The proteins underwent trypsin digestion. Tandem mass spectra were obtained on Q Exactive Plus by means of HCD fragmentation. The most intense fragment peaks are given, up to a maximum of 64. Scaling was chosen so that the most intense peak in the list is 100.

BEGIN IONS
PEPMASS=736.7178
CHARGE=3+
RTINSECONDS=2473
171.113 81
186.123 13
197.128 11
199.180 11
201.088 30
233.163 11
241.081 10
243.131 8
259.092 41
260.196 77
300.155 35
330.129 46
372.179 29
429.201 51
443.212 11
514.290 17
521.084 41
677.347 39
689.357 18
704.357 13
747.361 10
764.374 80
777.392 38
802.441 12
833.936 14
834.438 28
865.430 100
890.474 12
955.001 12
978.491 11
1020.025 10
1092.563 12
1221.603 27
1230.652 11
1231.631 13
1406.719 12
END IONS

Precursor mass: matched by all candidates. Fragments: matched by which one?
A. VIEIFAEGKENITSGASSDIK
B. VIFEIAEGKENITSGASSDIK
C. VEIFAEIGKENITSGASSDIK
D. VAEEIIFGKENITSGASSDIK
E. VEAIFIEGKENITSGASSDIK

D, i.e. VAEEIIFGKENITSGASSDIK.

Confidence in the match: 99%
Fragment annotation:
171.113 b2
186.123 internal-GK
201.088 internal-AE
241.081 internal-EE-H2O
259.092 internal-EE
260.196 y2
300.155 b3
330.129 internal-AEE
372.179 internal-EEI
429.201 b4
443.212 internal-AEEI
677.347 y7
747.361 y8-NH3
764.374 y8
777.392 y15^2
802.441 b7
833.936 y16^2
834.438 y16^2 M+1
865.430 y9
890.474 y17^2
955.001 y18^2
978.491 y10
1092.563 y11
1221.603 y12
1230.652 b11
1406.719 y14